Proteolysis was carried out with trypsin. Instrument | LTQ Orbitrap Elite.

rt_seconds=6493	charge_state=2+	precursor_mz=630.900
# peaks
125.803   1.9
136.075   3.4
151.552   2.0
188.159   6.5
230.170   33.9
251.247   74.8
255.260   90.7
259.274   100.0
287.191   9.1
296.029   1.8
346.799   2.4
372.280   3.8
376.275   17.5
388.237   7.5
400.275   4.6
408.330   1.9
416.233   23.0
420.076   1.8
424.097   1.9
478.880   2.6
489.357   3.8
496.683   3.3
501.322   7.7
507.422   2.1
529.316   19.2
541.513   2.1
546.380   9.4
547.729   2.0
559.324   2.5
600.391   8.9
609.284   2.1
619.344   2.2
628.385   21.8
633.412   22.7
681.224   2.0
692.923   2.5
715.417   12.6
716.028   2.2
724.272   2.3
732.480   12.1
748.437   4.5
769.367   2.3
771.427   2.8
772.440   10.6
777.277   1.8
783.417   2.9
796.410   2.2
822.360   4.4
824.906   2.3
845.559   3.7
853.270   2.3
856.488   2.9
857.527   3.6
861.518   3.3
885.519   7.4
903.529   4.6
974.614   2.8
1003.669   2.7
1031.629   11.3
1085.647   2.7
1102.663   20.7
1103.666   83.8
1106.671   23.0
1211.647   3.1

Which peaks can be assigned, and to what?
376.275 y1 +K[TMT6plex], 489.357 y2 +L, 546.380 y3 +G, 633.412 y4 +S, 732.480 y5 +V, 845.559 y6 +L, 974.614 y7 +E, 287.191 b1 +[TMT6plex]-G, 416.233 b2 +E, 529.316 b3 +L, 628.385 b4 +V, 715.417 b5 +S, 772.440 b6 +G, 885.519 b7 +L, 388.237 a2, 501.322 a3, 600.391 a4, 857.527 a7, 230.170 cleaved tag

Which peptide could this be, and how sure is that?
1. [TMT6plex]-GELVSGLK[TMT6plex] (confidence 99%)

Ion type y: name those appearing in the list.
y1, y2, y3, y4, y5, y6 and y7.

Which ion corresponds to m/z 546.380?
The ion y3 gives the peak at m/z 546.380; it corresponds to the last 3 residues (GLK), charge 1+.

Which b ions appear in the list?
b1, b2, b3, b4, b5, b6 and b7.